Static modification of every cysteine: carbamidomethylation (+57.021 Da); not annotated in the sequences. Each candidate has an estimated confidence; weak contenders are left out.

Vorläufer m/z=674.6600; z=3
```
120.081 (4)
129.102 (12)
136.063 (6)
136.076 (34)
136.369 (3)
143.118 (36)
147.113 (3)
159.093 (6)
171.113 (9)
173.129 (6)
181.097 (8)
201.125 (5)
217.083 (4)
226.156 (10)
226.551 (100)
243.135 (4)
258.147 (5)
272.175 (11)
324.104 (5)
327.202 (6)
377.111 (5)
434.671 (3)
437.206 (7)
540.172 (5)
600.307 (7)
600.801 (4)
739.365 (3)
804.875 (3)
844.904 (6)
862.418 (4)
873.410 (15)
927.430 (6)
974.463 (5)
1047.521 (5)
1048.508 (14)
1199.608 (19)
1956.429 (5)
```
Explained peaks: 147.113 y1 +K, 873.410 y7, 437.206 y7^2, 974.463 y8 +T, 1199.608 y10 +PK, 600.307 y10^2, 844.904 y14^2, 171.113 b2 +AV, 1048.508 b9, 129.102 y1-H2O, 258.147 y2-NH3, 143.118 a2, 217.083 internal-TD, 226.156 internal-PK, 324.104 internal-YC, 327.202 internal-PKT, 377.111 internal-CTD, 136.076 immonium Y, 159.093 immonium W
Top hit: AVYCTDIPKTPGEEWQK, probability 0.90
Formula: C90H136N22O29S
Error: +0.9 ppm
Matched intensity: 53%
From protein: NAD-binding protein (FOMPIDRAFT_49935, S8DLU8)
Location: 107-123

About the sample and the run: The analysed material came from Fomitopsis pinicola. Protease used: trypsin. Instrument for these spectra: Orbitrap Exploris 480.